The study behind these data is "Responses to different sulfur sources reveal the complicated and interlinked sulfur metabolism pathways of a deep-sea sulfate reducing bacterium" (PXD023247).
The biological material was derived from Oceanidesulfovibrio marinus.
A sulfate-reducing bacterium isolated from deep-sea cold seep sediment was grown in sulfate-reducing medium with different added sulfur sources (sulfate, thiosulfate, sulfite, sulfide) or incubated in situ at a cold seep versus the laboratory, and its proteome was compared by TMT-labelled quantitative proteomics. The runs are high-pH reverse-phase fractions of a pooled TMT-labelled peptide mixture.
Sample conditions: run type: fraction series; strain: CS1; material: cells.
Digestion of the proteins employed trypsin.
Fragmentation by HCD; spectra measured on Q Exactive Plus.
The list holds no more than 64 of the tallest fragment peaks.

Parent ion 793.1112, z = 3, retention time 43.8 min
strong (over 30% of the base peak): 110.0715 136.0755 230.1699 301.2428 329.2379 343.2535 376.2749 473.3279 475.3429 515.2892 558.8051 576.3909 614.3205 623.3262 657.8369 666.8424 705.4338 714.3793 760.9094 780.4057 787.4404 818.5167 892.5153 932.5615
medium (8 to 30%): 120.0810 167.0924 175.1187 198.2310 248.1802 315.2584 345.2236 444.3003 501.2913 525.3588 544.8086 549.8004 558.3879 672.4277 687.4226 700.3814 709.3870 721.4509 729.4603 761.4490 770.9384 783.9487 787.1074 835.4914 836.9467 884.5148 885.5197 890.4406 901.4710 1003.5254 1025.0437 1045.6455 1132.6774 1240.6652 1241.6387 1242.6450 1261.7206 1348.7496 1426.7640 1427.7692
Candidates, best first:
1) [TMT6plex]-VPVFYGHSESINIETVK[TMT6plex] [0.99]
Modifications: a TMT 6/10/11-plex tag on the N-terminus and a TMT 6/10/11-plex tag on K17; Molecular formula: C104[13C]8H175N23[15N]2O31; Calculated mass: 2376.3095 Da; Mass error: +1.0 ppm; Share of listed intensity explained: 70%; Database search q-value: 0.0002; Order not shown by the fragments: P2-V3
Labelled peaks: y1+ (376.2749) | cleaved tag (230.1699) | y4+ (705.4338) | b1+ (329.2379) | b10-H2O++ (657.8369) | imm. H (110.0715) | y3+ (576.3909) | b12++ (780.4057) | y6+ (932.5615) | b10++ (666.8424) | b8++ (558.8051) | b9++ (623.3262) | b6+ (892.5153) | b7++ (515.2892) | b11-H2O++ (714.3793) | y5+ (818.5167) | imm. Y (136.0755) | prec-NH3+++ (787.4404) | b9-H2O++ (614.3205) | y2+ (475.3429) | a1+ (301.2428) | b13++ (836.9467) | b4+ (672.4277) | prec-H2O+++ (787.1074) | y8+ (1132.6774) | b5+ (835.4914) | y10+ (1348.7496) | b3+ (525.3588) | y16++ (1025.0437) | b8-H2O++ (549.8004) | y4-H2O+ (687.4226) | b14++ (901.4710) | y7+ (1045.6455) | imm. F (120.0810) | y9+ (1261.7206)